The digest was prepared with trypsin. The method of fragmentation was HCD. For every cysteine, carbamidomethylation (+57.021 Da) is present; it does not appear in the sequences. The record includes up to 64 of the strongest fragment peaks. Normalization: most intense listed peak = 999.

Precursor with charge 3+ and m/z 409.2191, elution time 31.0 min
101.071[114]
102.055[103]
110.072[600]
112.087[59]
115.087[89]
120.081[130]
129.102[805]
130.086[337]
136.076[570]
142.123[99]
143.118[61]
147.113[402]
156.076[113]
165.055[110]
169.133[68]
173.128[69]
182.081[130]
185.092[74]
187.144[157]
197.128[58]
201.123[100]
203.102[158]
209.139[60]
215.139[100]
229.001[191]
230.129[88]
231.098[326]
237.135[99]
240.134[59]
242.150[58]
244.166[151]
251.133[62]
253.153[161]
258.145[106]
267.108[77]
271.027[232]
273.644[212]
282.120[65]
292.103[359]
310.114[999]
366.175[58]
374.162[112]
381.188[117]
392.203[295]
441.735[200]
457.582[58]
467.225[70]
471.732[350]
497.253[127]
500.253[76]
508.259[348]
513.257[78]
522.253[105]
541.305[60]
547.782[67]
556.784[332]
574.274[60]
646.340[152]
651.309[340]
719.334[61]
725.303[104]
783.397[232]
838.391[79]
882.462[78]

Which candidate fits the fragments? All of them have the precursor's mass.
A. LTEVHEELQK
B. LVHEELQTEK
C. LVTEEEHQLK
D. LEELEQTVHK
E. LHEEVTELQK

Choose A, LTEVHEELQK. Matches among the b and y ions: 9 for A, 3 for B, 5 for C, 2 for D and 3 for E.

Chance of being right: 99%
Peaks accounted for: immonium Q = 101.071 | immonium E = 102.055 | immonium H = 110.072 | y1-H2O+ = 129.102 | y1-NH3+ = 130.086 | y1+ = 147.113 | a2+ = 187.144 | b2-H2O+ = 197.128 | b2+ = 215.139 | y2-NH3+ = 258.145 | int(EVH) = 366.175 | y6++ = 392.203 | y7++ = 441.735 | int(TEVH) = 467.225 | y8-H2O++ = 497.253 | y9-H2O++ = 547.782 | y9++ = 556.784 | y5+ = 646.340 | y6+ = 783.397 | b7+ = 838.391 | y7+ = 882.462